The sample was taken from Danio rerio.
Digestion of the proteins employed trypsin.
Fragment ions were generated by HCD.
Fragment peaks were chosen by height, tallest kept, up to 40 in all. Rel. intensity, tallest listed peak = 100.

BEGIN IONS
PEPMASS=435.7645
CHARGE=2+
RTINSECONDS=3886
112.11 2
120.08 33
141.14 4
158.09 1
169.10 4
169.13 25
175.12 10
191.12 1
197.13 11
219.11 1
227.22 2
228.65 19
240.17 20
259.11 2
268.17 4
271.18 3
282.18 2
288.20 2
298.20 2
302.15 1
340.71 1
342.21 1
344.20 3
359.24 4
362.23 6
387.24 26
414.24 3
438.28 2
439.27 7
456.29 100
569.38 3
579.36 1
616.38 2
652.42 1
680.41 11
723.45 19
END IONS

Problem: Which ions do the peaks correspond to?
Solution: 175.12 -> y1 +R, 288.20 -> y2 +L, 359.24 -> y3 +A, 456.29 -> y4 +P, 228.65 -> y4++, 569.38 -> y5 +I, 652.42 -> y6 +T[Dehydrated], 723.45 -> y7 +A, 362.23 -> y7++, 219.11 -> b2 +FA, 302.15 -> b3 +T[Dehydrated], 158.09 -> y1-NH3, 271.18 -> y2-NH3, 342.21 -> y3-NH3, 438.28 -> y4-H2O, 439.27 -> y4-NH3, 191.12 -> a2, 169.10 -> int PA, 169.13 -> int T[Dehydrated]I-CO, 197.13 -> int T[Dehydrated]I, 268.17 -> int AT[Dehydrated]I, 282.18 -> int IPA, 120.08 -> immonium F

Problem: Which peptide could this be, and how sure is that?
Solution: {"FAT[Dehydrated]IPALR": 0.90}

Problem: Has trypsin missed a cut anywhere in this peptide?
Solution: No.

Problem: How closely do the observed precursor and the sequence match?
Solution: We calculate m/z 435.7634, so the error is +2.4 ppm.